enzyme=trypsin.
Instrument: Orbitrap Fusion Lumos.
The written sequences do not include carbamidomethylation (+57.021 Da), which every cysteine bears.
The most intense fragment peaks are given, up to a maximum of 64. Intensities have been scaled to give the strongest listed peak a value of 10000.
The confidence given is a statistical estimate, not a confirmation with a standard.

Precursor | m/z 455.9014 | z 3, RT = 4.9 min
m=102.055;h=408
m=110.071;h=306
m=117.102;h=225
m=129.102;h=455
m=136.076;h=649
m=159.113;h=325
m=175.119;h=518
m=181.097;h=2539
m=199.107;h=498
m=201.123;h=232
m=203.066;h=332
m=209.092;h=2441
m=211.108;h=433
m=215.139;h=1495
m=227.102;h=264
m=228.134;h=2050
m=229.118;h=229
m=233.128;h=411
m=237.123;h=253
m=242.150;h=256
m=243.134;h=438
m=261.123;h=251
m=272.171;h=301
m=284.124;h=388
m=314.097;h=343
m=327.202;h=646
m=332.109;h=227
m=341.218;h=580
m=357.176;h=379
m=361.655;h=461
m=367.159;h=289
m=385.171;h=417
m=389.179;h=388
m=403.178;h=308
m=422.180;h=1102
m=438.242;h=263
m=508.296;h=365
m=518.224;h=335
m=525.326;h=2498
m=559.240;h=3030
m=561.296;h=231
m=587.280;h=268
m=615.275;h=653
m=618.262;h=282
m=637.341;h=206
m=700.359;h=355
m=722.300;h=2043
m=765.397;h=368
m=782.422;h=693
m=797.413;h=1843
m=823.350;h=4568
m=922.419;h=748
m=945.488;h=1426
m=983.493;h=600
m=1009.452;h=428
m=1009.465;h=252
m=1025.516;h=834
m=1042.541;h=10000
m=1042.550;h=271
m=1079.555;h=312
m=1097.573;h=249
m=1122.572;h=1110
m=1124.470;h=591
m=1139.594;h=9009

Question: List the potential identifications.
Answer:
* EPPPYQEPRPR (0.99)

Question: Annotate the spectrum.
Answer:
  1042.54 y(8)
  1139.59 y(9)
  525.33 y(4)
  209.09 b(2)-H2O
  945.49 y(7)
  1122.57 y(9)-NH3
  1025.52 y(8)-NH3
  782.42 y(6)
  615.28 int PPYQE
  136.08 imm. Y
  175.12 y(1)
  199.11 a(2)
  233.13 int PY-CO
  102.06 a(1)
  389.18 int PYQ
  765.40 y(6)-NH3
  508.30 y(4)-NH3
  518.22 int PYQE
  272.17 y(2)
  227.10 b(2)
  261.12 int PY
  561.30 y(9)-H2O++
  637.34 y(5)-NH3

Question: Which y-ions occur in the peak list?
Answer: y1, y2, y4, y6, y7, y8 and y9.

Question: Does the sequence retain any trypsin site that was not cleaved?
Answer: Count: 0.

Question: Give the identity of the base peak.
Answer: m/z 1042.541, ion y(8), the last 8 residues (PYQEPRPR), charge 1+.

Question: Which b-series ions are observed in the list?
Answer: b2.